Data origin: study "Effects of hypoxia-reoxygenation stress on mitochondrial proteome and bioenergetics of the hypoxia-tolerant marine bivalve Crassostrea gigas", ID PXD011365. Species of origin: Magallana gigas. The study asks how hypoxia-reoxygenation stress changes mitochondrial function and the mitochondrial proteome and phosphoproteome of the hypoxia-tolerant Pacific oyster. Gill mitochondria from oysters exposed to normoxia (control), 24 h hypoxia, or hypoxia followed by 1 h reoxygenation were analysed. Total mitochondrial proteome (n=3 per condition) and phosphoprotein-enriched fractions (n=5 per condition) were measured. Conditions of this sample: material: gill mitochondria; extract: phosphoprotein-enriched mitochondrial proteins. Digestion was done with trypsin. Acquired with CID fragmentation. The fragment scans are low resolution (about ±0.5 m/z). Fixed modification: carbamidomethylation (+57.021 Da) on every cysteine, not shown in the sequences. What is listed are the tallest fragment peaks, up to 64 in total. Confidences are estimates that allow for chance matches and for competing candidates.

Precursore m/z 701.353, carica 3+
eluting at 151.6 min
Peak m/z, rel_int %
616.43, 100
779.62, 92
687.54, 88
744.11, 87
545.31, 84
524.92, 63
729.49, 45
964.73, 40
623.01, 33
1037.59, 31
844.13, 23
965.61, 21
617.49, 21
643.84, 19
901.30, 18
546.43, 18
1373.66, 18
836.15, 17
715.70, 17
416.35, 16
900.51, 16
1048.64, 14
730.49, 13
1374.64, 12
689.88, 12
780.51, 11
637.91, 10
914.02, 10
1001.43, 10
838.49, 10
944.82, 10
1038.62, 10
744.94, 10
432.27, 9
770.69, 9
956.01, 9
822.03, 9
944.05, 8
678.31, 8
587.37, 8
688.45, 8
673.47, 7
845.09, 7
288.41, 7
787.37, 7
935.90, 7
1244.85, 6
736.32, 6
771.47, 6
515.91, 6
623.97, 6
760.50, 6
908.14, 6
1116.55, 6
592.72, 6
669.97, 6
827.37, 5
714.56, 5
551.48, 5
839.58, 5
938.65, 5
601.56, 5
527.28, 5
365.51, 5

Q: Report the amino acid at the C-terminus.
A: That is arginine (R).

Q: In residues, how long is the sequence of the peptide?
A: 17 amino acid residues.

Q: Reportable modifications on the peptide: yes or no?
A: The answer is yes: acetylation on the N-terminus.

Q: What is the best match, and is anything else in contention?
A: [+42.0106]-MEEIQNLTDKELAEQLR
Match confidence: 0.99

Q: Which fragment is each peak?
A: 288.41 y(2)+ +LR, 416.35 y(3)+ +Q, 616.43 y(5)+ +AE, 729.49 y(6)+ +L, 365.51 y(6)++, 551.48 y(9)++ +DKE, 715.70 y(12)++ +NLT, 836.15 y(14)++ +IQ, 643.84 y(16)+++ +EE, 432.27 b(3)+ +[+42.0106]-MEE, 673.47 b(5)+ +IQ, 787.37 b(6)+ +N, 1001.43 b(8)+ +LT, 1116.55 b(9)+ +D, 1244.85 b(10)+ +K, 623.01 b(10)++, 1373.66 b(11)+ +E, 687.54 b(11)++, 744.11 b(12)++ +L, 844.13 b(14)++ +AE, 908.14 b(15)++ +Q, 964.73 b(16)++ +L, 678.31 b(11)-H2O++, 545.31 b(4)+ or y(4)+, 770.69 b(13)-H2O++ or y(13)-H2O++, 779.62 y(13)++ or b(13)++, 900.51 b(7)+ or y(15)++, 617.49 y(5)+ 13C, 730.49 y(6)+ 13C, 1374.64 b(11)+ 13C

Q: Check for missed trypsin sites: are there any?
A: 1, namely after K10.